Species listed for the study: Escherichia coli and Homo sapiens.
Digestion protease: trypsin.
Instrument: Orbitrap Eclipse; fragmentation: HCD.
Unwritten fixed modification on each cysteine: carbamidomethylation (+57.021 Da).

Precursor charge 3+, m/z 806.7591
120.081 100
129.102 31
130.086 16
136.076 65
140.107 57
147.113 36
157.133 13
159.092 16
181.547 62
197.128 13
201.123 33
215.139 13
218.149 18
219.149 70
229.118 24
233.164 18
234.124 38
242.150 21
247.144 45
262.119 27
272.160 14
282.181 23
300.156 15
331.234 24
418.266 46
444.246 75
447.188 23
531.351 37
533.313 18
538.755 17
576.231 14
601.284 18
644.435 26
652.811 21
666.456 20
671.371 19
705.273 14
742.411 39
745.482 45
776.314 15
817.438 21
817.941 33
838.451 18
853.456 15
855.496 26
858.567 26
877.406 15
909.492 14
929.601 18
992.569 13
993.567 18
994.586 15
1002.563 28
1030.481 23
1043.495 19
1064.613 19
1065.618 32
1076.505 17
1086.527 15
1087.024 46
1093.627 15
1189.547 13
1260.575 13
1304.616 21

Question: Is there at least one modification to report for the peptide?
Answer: The answer is yes: propionylation on K21.

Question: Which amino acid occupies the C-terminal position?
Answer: Lysine, K.

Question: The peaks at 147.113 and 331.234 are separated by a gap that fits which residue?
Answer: The gap amounts to 184.121; the matching residue is lysine (K) with propionylation at residue mass 184.121.

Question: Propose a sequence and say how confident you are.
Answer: {"EVSDGIIAPGYEEEALTILSK[+56.0262]K": "fairly confident, 90%"}

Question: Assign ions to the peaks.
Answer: {"y_1+": 147.11, "y_2+": 331.23, "y_3+": 418.27, "y_4+": 531.35, "y_5+": 644.44, "y_6+": 745.48, "y_7+": 858.57, "y_8+": 929.60, "y_14++": 817.44, "y_16++": 909.49, "b_2+": 229.12, "b_6+": 601.28, "y_1-H2O+": 129.10, "y_1-NH3+": 130.09, "a_2+": 201.12, "internal IAP": 282.18, "internal PGYE": 447.19, "internal PGYEE": 576.23, "internal PGYEEE": 705.27, "Imm-Y": 136.08, "y_14++ M+1": 817.94}

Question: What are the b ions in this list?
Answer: b2 and b6.

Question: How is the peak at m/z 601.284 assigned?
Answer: At m/z 601.284 the ion is b_6+, which denotes the first 6 residues (EVSDGI), charge 1+.